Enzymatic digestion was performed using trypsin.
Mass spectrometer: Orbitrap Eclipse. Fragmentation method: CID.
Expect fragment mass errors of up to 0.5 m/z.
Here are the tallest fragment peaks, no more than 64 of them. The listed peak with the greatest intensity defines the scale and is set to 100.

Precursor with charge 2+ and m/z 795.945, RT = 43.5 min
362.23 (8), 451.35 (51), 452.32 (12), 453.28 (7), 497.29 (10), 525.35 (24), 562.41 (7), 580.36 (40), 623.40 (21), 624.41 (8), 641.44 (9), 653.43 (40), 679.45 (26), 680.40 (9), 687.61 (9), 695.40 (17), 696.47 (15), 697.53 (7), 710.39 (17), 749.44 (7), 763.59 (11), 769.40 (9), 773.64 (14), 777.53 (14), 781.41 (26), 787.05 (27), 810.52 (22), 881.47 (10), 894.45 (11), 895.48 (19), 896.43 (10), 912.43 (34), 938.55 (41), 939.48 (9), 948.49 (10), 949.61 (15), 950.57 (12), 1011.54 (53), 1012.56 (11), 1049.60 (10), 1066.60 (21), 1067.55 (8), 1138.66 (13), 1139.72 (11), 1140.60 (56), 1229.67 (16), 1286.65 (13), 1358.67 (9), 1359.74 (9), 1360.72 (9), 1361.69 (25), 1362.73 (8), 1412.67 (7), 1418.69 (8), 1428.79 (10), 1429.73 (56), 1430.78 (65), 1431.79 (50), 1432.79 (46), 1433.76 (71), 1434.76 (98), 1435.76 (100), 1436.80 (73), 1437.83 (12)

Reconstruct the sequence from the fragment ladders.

The precursor has m/z 795.945 and charge 2+, which gives a neutral mass of 1589.875 Da.

We read the y series from the C-terminus, starting from water plus a proton (19.018):
y1 451.35: +432.33 = K(+304.21)
y2 580.36: +129.01 = E
y3 679.45: +99.09 = V
y4 810.52: +131.07 = M
y5 881.47: +70.95 = A
y6 938.55: +57.08 = G
y7 1066.60: +128.05 = Q
y8 1229.67: +163.07 = Y
Going from the last y ion to the whole peptide (MH+): 361.21 = G with the terminal +304.21

b series, read from the N-terminus, beginning at a proton (1.007):
b1 362.23: +361.22 = G with the terminal +304.21
b2 525.35: +163.12 = Y
b3 653.43: +128.08 = Q
b4 710.39: +56.96 = G
b5 781.41: +71.02 = A
b6 912.43: +131.02 = M
b7 1011.54: +99.11 = V
b8 1140.60: +129.06 = E
Remaining mass between the last b ion and MH+ - H2O: 432.27 = K(+304.21)

It matches [TMTpro]-GYQGAMVEK[TMTpro], which is 1589.873 Da by calculation.

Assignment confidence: confident
Fragment ions: y1 at 451.35; y2 at 580.36; y3 at 679.45; y4 at 810.52; y5 at 881.47; y6 at 938.55; y7 at 1066.60; y8 at 1229.67; b1 at 362.23; b2 at 525.35; b3 at 653.43; b4 at 710.39; b5 at 781.41; b6 at 912.43; b7 at 1011.54; b8 at 1140.60; y2-H2O at 562.41; y7-NH3 at 1049.60; b6-H2O at 894.45; b6-NH3 at 895.48; a2 at 497.29; precursor-H2O^2 at 787.05; y1 M+1 at 452.32; y3 M+1 at 680.40; b6-NH3 M+1 at 896.43; y6 M+1 at 939.48; b7 M+1 at 1012.56; y7 M+1 at 1067.55